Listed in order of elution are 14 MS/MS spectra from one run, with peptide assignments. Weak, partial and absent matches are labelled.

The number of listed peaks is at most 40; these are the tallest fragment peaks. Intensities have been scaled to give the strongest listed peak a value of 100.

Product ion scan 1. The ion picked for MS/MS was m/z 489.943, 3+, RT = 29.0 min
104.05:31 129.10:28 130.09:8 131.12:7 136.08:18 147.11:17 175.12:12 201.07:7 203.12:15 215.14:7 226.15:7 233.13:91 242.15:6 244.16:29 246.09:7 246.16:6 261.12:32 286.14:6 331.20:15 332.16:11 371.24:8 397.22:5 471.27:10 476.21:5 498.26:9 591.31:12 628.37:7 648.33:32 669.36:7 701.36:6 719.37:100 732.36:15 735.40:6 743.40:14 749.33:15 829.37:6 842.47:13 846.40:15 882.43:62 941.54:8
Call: IQEGVVVDEKPVR (confidence 90%)
Modified residues: none | Intensity explained: 12% | Bond coverage: 7 of 12 | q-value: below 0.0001 | Order not shown by the fragments: I1-Q2, E3-V5, E9-K10, P11-V12
Peak labels:
- 175.12: y1
- 242.15: b2
- 371.24: y3
- 471.27: y8²⁺
- 628.37: y5
- 669.36: y12-NH3²⁺
- 743.40: y6
- 842.47: y7
- 941.54: y8

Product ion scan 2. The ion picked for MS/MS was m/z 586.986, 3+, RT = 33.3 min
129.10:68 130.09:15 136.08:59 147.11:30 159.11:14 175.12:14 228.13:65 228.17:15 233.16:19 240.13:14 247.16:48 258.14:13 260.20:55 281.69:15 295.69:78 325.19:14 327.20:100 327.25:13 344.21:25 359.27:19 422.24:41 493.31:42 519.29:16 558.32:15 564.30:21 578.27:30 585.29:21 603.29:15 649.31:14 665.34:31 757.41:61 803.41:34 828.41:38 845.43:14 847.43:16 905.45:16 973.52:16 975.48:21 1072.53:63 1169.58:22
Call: VKAPPPPPFYTTSQTK (confidence 99%)
Modified residues: none | Intensity explained: 48% | Bond coverage: 9 of 15 | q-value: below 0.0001 | Order not shown by the fragments: V1-K2, A3-P5, T12-T15
Peak labels:
- 129.10: y1-H2O
- 130.09: y1-NH3
- 136.08: Imm-Y
- 147.11: y1
- 228.17: b2
- 247.16: b5²⁺
- 295.69: b6²⁺
- 344.21: b7²⁺
- 493.31: b5
- 564.30: y5
- 585.29: y10²⁺
- 665.34: y6
- 828.41: y7
- 975.48: y8
- 1072.53: y9
- 1169.58: y10

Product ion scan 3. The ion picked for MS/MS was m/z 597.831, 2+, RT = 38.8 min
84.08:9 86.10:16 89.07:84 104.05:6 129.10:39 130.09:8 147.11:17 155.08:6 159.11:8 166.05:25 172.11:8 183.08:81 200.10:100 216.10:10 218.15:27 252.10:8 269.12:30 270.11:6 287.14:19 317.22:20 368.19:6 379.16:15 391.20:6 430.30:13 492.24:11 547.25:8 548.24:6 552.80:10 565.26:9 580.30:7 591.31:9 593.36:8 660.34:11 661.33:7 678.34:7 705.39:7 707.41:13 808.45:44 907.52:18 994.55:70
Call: KDFPRFSLGK (confidence 65%); AAGSGSRYGKLK (confidence 5%)
The evidence is split between these peptides.
Peak labels (best match):
- 84.08: Imm-K-NH3
- 86.10: Imm-L/I
- 129.10: y1-H2O
- 130.09: y1-NH3
- 147.11: y1
- 317.22: y3
- 391.20: b3
- 707.41: y6

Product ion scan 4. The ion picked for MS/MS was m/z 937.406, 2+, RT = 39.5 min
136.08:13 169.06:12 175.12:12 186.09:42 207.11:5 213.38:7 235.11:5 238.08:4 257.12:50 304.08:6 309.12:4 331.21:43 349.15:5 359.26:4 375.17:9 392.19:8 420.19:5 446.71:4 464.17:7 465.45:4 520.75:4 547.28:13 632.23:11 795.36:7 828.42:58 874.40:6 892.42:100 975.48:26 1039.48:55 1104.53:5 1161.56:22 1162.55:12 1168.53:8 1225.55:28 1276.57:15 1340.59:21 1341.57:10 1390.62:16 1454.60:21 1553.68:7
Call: GQAYNDGEFPTM[Oxidation]TDGVR (confidence 99%)
Modified residues: oxidation on M12 | Intensity explained: 88% | Bond coverage: 12 of 16 | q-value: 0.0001 | Order not shown by the fragments: G1-Q2, T11-M12, T13-D14, G15-V16
Peak labels:
- 136.08: Imm-Y
- 169.06: b2-NH3
- 175.12: y1
- 186.09: b2
- 207.11: AY-CO internal
- 235.11: AY internal
- 257.12: b3
- 331.21: y3
- 349.15: AYN internal
- 392.19: a4
- 420.19: b4
- 446.71: y8²⁺
- 464.17: AYND internal
- 547.28: y5
- 632.23: b6-NH3
- 795.36: y7
- 828.42: y8-CH4SO
- 874.40: y8-H2O
- 892.42: y8
- 975.48: y9-CH4SO
- 1039.48: y9
- 1104.53: y10-CH4SO
- 1168.53: y10
- 1225.55: y11
- 1276.57: y12-CH4SO
- 1340.59: y12
- 1390.62: y13-CH4SO
- 1454.60: y13
- 1553.68: y14-CH4SO

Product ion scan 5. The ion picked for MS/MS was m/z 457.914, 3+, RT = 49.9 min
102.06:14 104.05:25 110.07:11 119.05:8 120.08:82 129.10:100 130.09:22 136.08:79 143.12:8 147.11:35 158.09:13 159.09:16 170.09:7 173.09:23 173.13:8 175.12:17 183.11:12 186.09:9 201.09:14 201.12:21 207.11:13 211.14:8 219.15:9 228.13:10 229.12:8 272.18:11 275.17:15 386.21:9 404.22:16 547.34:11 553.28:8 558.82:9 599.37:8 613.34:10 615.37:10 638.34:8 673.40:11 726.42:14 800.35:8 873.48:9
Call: AELNAFIEHSLK (confidence 90%)
Modified residues: none | Intensity explained: 46% | Bond coverage: 5 of 11 | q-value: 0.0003 | Order not shown by the fragments: A1-E2, L3-A5, E8-L11
Peak labels:
- 102.06: Imm-E
- 110.07: Imm-H
- 120.08: Imm-F
- 129.10: y1-H2O
- 130.09: y1-NH3
- 147.11: y1
- 173.09: a2
- 201.09: b2
- 613.34: y5
- 726.42: y6
- 873.48: y7

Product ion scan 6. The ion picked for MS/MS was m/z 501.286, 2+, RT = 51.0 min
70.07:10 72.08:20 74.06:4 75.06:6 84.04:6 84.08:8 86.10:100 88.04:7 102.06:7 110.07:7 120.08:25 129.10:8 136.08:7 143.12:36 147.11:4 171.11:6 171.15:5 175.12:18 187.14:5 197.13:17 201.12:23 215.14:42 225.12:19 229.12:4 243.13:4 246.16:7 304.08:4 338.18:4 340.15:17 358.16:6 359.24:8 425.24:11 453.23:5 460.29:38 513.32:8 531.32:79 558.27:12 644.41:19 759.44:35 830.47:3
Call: ELDIATIAR (confidence 99%)
Modified residues: none | Intensity explained: 70% | Bond coverage: 7 of 8 | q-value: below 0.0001 | Order not shown by the fragments: E1-L2
Peak labels:
- 74.06: Imm-T
- 84.04: Imm-E-H2O
- 86.10: Imm-L/I
- 88.04: Imm-D
- 102.06: a1
- 175.12: y1
- 201.12: LD-CO internal
- 215.14: a2
- 225.12: b2-H2O
- 229.12: LD internal
- 243.13: b2
- 246.16: y2
- 340.15: b3-H2O
- 358.16: b3
- 359.24: y3
- 453.23: b4-H2O
- 460.29: y4
- 513.32: y5-H2O
- 531.32: y5
- 644.41: y6
- 759.44: y7

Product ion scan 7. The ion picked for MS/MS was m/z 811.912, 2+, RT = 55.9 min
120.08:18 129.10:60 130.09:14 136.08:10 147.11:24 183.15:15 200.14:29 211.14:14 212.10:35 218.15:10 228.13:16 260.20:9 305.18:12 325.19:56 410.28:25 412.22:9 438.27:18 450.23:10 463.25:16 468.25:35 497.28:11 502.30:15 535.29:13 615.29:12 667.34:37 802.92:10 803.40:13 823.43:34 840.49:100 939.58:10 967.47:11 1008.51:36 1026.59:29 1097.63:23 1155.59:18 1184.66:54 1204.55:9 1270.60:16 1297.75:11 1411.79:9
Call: [Gln->pyro-Glu]-QLKDFGQGVGFGTSAK (confidence 99%)
Modified residues: cyclisation to pyroglutamate on the N-terminus | Intensity explained: 43% | Bond coverage: 9 of 15 | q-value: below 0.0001 | Order not shown by the fragments: Q1-K3, G6-Q7, G8-V9, G10-F11, G12-T13
Peak labels:
- 120.08: Imm-F
- 129.10: y1-H2O
- 130.09: y1-NH3
- 147.11: y1
- 200.14: y2-H2O
- 218.15: y2
- 305.18: y3
- 412.22: y9²⁺
- 450.23: b4-H2O
- 463.25: y5
- 468.25: b4
- 667.34: y7
- 803.40: precursor-NH3²⁺
- 823.43: y9
- 1008.51: y11
- 1155.59: y12
- 1270.60: y13
Probably co-isolated: LPNISASVPQLNGAIK [z=2] - b2 211.14, y2 260.20, b3 325.19, b4 438.27, y5 502.30, y8 840.49, y10 1026.59, y11 1097.63, y12 1184.66, y13 1297.75, y14 1411.79

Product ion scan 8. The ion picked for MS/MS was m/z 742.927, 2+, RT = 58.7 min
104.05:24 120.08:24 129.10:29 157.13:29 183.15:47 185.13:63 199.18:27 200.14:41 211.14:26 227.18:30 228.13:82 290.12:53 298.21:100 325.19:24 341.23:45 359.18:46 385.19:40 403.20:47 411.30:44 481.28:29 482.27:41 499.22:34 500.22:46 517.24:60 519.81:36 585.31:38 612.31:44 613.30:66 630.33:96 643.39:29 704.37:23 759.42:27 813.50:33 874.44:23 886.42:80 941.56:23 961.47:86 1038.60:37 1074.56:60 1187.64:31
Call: ALILLSDGTIFHGK (confidence 90%)
Modified residues: none | Intensity explained: 29% | Bond coverage: 6 of 13 | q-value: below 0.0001 | Order not shown by the fragments: A1-L2, G8-K14
Peak labels:
- 120.08: Imm-F
- 129.10: y1-H2O
- 157.13: a2
- 185.13: b2
- 298.21: b3
- 411.30: b4
- 759.42: y7
- 874.44: y8
- 961.47: y9
- 1074.56: y10
- 1187.64: y11

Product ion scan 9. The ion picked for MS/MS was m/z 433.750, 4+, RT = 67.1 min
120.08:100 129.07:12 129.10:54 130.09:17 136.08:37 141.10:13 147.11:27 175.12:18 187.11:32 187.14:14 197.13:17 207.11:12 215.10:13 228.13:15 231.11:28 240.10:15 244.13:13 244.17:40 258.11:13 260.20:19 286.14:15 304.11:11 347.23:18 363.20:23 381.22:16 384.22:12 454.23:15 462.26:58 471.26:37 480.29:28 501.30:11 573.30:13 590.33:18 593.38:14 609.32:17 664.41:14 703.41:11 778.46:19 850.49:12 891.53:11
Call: DKNLLEQLNAIVHPK (confidence 99%)
Modified residues: none | Intensity explained: 35% | Bond coverage: 10 of 14 | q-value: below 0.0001 | Order not shown by the fragments: D1-K2, N3-L4, L5-Q7
Peak labels:
- 129.10: y1-H2O
- 130.09: y1-NH3
- 147.11: y1
- 244.13: b2
- 244.17: y2
- 381.22: y3
- 454.23: b4-NH3
- 471.26: b4
- 480.29: y4
- 593.38: y5
- 664.41: y6
- 778.46: y7
- 891.53: y8

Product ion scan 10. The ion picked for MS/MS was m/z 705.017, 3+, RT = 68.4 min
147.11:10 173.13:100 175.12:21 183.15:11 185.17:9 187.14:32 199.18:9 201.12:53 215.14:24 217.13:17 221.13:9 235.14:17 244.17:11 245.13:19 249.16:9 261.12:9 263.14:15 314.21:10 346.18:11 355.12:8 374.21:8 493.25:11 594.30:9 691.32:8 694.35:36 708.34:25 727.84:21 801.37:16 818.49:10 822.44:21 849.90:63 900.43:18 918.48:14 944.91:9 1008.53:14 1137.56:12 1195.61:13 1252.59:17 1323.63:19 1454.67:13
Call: TVITPFMADEWKGFESVR (confidence 99%)
Modified residues: none | Intensity explained: 69% | Bond coverage: 12 of 17 | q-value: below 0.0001 | Order not shown by the fragments: T1-V2, G13-V17
Peak labels:
- 173.13: a2
- 175.12: y1
- 187.14: IT-CO internal
- 201.12: b2
- 215.14: IT internal
- 217.13: PF-CO internal
- 245.13: PF internal
- 314.21: b3
- 694.35: y6
- 727.84: y12²⁺
- 801.37: y13²⁺
- 822.44: y7
- 849.90: y14²⁺
- 900.43: y15²⁺
- 1008.53: y8
- 1137.56: y9
- 1252.59: y10
- 1323.63: y11
- 1454.67: y12

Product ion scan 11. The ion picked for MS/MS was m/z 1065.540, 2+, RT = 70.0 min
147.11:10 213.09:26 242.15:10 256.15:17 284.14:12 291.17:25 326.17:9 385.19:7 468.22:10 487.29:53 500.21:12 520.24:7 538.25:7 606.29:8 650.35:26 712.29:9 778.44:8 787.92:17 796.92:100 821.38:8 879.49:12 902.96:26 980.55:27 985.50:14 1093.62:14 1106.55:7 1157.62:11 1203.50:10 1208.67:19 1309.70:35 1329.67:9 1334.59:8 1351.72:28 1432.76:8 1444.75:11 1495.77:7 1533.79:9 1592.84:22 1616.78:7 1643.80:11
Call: [Gln->pyro-Glu]-QLTPDPWTDITTKYPVGSK (confidence 99%)
Modified residues: cyclisation to pyroglutamate on the N-terminus | Intensity explained: 78% | Bond coverage: 13 of 18 | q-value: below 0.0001 | Order not shown by the fragments: Q1-T3, P4-D5, P15-V16, G17-S18
Peak labels:
- 147.11: y1
- 213.09: PD internal
- 256.15: PW-CO internal
- 284.14: PW internal
- 291.17: y3
- 326.17: b3
- 385.19: PWT internal
- 487.29: y5
- 500.21: DPWT internal
- 520.24: b5-H2O
- 538.25: b5
- 650.35: y6
- 712.29: PDPWTD internal
- 778.44: y7
- 787.92: y14-H2O²⁺
- 796.92: y14²⁺
- 821.38: b7
- 879.49: y8
- 902.96: y16²⁺
- 980.55: y9
- 1093.62: y10
- 1208.67: y11
- 1309.70: y12
- 1495.77: y13
- 1592.84: y14
- 1643.80: b14

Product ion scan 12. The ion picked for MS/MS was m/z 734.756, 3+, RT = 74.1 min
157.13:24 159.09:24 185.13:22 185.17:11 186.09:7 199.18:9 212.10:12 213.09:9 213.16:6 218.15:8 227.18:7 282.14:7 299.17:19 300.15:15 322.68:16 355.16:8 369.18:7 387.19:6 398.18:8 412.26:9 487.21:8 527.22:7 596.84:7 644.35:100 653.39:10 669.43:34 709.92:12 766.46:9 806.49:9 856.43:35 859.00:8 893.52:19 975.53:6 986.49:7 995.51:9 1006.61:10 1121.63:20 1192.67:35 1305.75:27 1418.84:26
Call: IADSVNAILLADISHPAGLIAK (confidence 70%); IADSVNALLLADISHPAGLIAK (confidence 25%)
These differ only by I and L, which have the same mass.
Peak labels (best match):
- 157.13: a2
- 185.13: b2
- 186.09: NA internal
- 199.18: IL-CO internal
- 218.15: y2
- 227.18: IL internal
- 282.14: b3-H2O
- 299.17: NAI internal
- 300.15: b3
- 369.18: b4-H2O
- 387.19: b4
- 412.26: NAIL internal
- 596.84: y12²⁺
- 653.39: y13²⁺
- 669.43: y7
- 709.92: y14²⁺
- 766.46: y15²⁺
- 806.49: y8
- 859.00: y17²⁺
- 893.52: y9
- 1006.61: y10
- 1121.63: y11
- 1192.67: y12
- 1305.75: y13
- 1418.84: y14

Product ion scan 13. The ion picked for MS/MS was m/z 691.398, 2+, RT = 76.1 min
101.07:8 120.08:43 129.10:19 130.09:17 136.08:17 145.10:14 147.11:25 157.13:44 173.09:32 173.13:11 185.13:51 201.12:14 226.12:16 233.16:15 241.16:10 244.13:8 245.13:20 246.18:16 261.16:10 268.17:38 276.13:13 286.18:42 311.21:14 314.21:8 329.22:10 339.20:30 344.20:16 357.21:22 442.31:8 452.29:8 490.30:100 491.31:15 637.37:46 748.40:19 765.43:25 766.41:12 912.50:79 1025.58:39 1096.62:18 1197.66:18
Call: LATALFQFPFVK (confidence 99%)
Modified residues: none | Intensity explained: 89% | Bond coverage: 9 of 11 | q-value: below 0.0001 | Order not shown by the fragments: L1-A2, P9-F10
Peak labels:
- 101.07: Imm-Q
- 120.08: Imm-F
- 129.10: y1-H2O
- 130.09: y1-NH3
- 145.10: AT-CO internal
- 147.11: y1
- 157.13: a2
- 173.09: AT internal
- 185.13: b2
- 226.12: ATA-H2O internal
- 233.16: LF-CO internal
- 244.13: ATA internal
- 245.13: FP internal
- 246.18: y2
- 261.16: LF internal
- 268.17: b3-H2O
- 276.13: FQ internal
- 286.18: b3
- 329.22: a4
- 339.20: b4-H2O
- 344.20: PFV internal
- 357.21: b4
- 452.29: b5-H2O
- 490.30: y4
- 637.37: y5
- 748.40: y6-NH3
- 765.43: y6
- 912.50: y7
- 1025.58: y8
- 1096.62: y9
- 1197.66: y10

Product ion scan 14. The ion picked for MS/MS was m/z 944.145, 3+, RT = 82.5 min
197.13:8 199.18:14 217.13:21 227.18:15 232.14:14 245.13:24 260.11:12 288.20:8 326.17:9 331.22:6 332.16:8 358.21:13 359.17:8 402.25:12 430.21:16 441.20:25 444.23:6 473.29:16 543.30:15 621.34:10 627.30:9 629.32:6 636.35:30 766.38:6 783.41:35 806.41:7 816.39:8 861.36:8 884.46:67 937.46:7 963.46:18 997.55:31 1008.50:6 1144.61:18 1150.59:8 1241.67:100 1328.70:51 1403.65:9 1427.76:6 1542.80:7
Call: AGMVALGTDFPVEDVSPFLTFYAAVGR (confidence 99%)
Modified residues: none | Intensity explained: 84% | Bond coverage: 17 of 26 | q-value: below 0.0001 | Order not shown by the fragments: A1-M3, G7-D9, P11-E13, A23-V25, G26-R27
Peak labels:
- 197.13: PV internal
- 217.13: FP-CO internal
- 232.14: y2
- 245.13: FP internal
- 260.11: b3
- 326.17: PVE internal
- 332.16: SPF internal
- 358.21: PFL internal
- 359.17: b4
- 430.21: b5
- 441.20: PVED internal
- 473.29: y5
- 543.30: b6
- 621.34: y11²⁺
- 627.30: PVEDVS internal
- 636.35: y6
- 783.41: y7
- 816.39: b9
- 884.46: y8
- 963.46: b10
- 997.55: y9
- 1144.61: y10
- 1241.67: y11
- 1328.70: y12
- 1403.65: b14
- 1427.76: y13
- 1542.80: y14

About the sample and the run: The sample was obtained from Maribacter sp. MAR_2009_72. Sample conditions: strain: MAR_2009_72 (DSM 29384); material: cells; medium: HaHa_100V with 0.3 g/L casamino acids; treatment: galactose; dose: 2 g/L; time: harvest at OD600 0.25. Enzyme: trypsin. Setup: Q Exactive HF, HCD.